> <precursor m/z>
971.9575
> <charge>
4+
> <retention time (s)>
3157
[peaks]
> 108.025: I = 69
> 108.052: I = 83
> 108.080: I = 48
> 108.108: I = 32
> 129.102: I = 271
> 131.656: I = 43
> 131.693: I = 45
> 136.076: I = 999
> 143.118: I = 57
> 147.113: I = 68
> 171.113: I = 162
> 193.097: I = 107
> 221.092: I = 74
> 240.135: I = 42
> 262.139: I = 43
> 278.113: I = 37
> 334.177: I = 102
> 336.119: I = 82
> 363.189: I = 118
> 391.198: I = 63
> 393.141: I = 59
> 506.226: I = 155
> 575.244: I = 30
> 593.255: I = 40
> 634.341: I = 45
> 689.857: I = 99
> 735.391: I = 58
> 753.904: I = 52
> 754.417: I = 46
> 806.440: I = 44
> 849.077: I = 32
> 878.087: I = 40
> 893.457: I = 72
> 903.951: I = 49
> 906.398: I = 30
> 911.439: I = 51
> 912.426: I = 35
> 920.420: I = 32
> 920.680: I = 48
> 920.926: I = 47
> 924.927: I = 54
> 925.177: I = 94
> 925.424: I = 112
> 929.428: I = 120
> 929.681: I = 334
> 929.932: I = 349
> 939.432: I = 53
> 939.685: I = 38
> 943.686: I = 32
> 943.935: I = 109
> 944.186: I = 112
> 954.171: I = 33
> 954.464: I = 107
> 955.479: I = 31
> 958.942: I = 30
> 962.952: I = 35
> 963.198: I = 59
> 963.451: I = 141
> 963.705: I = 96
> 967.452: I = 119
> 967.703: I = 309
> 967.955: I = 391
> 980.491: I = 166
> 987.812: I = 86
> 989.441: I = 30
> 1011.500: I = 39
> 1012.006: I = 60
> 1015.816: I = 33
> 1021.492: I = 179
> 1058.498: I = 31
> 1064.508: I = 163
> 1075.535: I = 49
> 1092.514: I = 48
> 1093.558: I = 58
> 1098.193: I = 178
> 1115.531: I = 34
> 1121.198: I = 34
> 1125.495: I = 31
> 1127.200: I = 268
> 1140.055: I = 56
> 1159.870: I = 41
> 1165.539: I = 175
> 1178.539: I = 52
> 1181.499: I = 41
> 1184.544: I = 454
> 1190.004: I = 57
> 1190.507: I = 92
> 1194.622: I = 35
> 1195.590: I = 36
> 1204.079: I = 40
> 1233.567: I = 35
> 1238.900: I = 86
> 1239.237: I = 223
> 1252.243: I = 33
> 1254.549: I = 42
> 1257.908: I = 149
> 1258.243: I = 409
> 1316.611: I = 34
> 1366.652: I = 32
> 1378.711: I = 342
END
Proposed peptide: LGYGDSTETTQTSHQEQNTGNEKPSTISSATSAITDK, 99%
Modifications: none | Formula: C158H254N46O68 | Monoisotopic mass: 3883.7832 Da | Mass error: +4.6 ppm | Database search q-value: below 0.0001 | Observed mass: 3883.801 Da | Order not shown by the fragments: T10-Q11, S13-H14, N18-T19, G20-N21, P24-S25, T26-I27, S29-A30, S32-I34
Peak assignments:
129.102	y1-H2O
136.076	immonium Y
143.118	a2
147.113	y1
171.113	b2
193.097	internal GY-CO
221.092	internal GY
262.139	y2
278.113	internal GYG
334.177	b3
336.119	internal YGD
363.189	y3
391.198	b4
393.141	internal GYGD
506.226	b5
575.244	b6-H2O
593.255	b6
634.341	y6
689.857	y14²⁺
735.391	y7
753.904	y15²⁺
893.457	y9
903.951	y18²⁺
911.439	y26³⁺
929.428	y35⁴⁺
929.681	y35⁴⁺ isotope
929.932	y35⁴⁺ 2nd isotope
943.686	y36⁴⁺
943.935	y36⁴⁺ isotope
944.186	y36⁴⁺ 2nd isotope
967.452	p-H2O⁴⁺
967.703	p-NH3⁴⁺
967.955	p-NH3⁴⁺ isotope
980.491	y10
987.812	y28³⁺
1011.500	y20²⁺
1012.006	y20²⁺ isotope
1021.492	y29³⁺
1064.508	y30³⁺
1075.535	y21²⁺
1098.193	y31³⁺
1125.495	b21²⁺
1127.200	y32³⁺
1140.055	y22²⁺
1165.539	y33³⁺
1181.499	b22-NH3²⁺
1184.544	y34³⁺
1190.004	b22²⁺
1190.507	b22²⁺ isotope
1194.622	y12
1204.079	y23²⁺
1238.900	y35³⁺
1239.237	y35³⁺ isotope
1254.549	b12
1257.908	y36³⁺
1258.243	y36³⁺ isotope
1366.652	y26²⁺
1378.711	y14

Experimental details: Experimental condition: material: tempeh; extract: SDS lysate, S-Trap tryptic peptides. Proteins were subjected to digestion with trypsin. Precursors were fragmented using HCD; instrument: Orbitrap Exploris 480.